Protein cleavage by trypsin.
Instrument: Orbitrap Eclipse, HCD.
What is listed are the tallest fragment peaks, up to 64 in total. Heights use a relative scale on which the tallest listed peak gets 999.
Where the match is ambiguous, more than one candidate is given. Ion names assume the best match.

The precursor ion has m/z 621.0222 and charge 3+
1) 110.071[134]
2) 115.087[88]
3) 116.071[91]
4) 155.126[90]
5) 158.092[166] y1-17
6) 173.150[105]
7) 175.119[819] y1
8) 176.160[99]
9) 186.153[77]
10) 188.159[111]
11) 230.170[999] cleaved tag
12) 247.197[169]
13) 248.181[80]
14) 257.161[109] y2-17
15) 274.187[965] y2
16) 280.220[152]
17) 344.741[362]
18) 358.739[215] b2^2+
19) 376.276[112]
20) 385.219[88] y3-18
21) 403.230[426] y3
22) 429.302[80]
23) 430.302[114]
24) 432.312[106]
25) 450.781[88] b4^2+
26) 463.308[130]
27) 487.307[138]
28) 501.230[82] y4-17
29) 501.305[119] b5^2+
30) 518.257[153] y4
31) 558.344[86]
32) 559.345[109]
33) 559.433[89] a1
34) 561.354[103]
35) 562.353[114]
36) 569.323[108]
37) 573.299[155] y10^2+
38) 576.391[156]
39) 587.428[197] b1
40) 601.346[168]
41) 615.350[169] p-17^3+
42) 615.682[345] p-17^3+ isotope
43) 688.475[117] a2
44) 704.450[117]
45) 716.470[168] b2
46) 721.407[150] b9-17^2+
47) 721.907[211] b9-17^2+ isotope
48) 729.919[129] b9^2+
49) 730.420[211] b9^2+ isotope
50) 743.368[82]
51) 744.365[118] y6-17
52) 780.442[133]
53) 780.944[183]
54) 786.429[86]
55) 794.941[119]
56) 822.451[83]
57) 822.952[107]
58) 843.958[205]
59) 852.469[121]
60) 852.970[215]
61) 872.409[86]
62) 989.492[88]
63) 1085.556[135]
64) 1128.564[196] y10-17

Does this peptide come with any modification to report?
Yes, it bears a TMT 6/10/11-plex tag on the N-terminus and a TMT 6/10/11-plex tag on K1.

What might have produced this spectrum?
1) [TMT6plex]-K[TMT6plex]EPSTVSRDEVR (0.99)